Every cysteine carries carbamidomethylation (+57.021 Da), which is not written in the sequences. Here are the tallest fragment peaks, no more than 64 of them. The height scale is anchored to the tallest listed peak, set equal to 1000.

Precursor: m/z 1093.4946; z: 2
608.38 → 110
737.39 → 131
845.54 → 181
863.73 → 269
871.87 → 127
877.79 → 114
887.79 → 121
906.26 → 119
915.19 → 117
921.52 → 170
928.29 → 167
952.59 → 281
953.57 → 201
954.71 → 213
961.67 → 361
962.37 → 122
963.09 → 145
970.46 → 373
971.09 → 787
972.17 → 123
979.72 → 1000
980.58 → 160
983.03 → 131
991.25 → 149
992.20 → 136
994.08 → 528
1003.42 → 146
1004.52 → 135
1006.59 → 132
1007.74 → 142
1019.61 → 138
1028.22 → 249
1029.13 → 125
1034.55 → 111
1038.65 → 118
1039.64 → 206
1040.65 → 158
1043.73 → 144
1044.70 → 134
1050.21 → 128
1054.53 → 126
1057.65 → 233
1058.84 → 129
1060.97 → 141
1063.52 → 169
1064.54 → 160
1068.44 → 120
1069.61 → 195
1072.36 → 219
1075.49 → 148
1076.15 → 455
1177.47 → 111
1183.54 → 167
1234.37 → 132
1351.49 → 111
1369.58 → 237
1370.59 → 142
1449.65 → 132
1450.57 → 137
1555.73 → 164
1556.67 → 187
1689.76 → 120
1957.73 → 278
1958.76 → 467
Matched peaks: [(1003.42, "y8"), (1234.37, "y11 +SGS"), (1449.65, "y13 +SQ"), (608.38, "b6"), (737.39, "b7 +E"), (952.59, "b9 +SQ"), (1039.64, "b10 +S"), (1183.54, "b12 +GS"), (1369.58, "b13 +W"), (1555.73, "b15 +GE"), (1957.73, "b18 +WSE"), (979.72, "b18 2+"), (1351.49, "b13-H2O"), (970.46, "b18-H2O 2+"), (953.57, "b9 iso1"), (1040.65, "b10 iso1"), (1370.59, "b13 iso1"), (1450.57, "y13 iso1"), (1556.67, "b15 iso1")]
Proposed peptide: GNTHVVESQSGSWGEWSEPL (confidence 0.99)
Modifications: none | Chemical formula: C95H136N26O34 | Theoretical neutral mass: 2184.9712 Da | Mass error: +1.6 ppm | Matched intensity: 33% | Protein match: Vitelline membrane outer layer protein 1 homolog (VMO1, Q7Z5L0) | Species: Homo sapiens

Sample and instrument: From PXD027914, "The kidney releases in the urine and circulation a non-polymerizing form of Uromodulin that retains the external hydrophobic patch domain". Origin (species): Homo sapiens. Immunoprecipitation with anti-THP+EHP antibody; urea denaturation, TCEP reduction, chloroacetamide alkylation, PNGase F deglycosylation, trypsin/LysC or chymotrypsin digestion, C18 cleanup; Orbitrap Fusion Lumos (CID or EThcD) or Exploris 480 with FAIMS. Protein cleavage by chymotrypsin. The peptide ions were fragmented by CID. Low-resolution MS/MS; allow 0.5 m/z on fragment masses.